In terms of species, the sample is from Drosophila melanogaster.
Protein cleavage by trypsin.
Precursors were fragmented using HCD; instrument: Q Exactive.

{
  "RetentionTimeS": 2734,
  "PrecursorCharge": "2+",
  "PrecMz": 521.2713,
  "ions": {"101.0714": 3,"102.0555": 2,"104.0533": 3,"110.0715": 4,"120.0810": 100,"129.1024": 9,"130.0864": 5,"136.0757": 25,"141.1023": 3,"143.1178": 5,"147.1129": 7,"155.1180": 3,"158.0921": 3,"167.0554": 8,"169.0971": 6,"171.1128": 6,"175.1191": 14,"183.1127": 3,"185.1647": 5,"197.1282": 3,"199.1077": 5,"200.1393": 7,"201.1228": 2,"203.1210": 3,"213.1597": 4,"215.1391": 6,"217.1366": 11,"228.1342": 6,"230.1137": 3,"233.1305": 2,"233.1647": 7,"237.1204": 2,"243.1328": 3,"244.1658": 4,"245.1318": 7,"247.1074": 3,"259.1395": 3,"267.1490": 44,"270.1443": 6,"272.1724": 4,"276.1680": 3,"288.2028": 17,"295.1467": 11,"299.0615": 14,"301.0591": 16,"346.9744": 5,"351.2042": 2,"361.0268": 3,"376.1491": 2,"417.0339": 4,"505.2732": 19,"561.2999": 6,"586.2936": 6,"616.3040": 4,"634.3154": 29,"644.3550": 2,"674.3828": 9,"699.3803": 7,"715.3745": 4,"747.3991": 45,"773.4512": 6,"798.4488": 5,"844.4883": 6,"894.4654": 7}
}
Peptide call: FFIETQTR [near certain, 99%]
Modifications: none | Calculated mass: 1040.5291 Da | Error: -1.0 ppm | Matched intensity: 52% | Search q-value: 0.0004 | Species: Drosophila melanogaster | Observed mass: 1040.528 Da
Peaks accounted for: 120.0810 immonium F | 747.3991 y(6) | 267.1490 a(2) | 634.3154 y(5) | 505.2732 y(4) | 175.1191 y(1) | 295.1467 b(2) | 894.4654 y(7) | 215.1391 internal IE-CO | 616.3040 y(5)-H2O | 101.0714 immonium Q | 276.1680 y(2) | 243.1328 internal IE | 158.0921 y(1)-NH3 | 230.1137 internal TQ | 259.1395 y(2)-NH3 | 102.0555 immonium E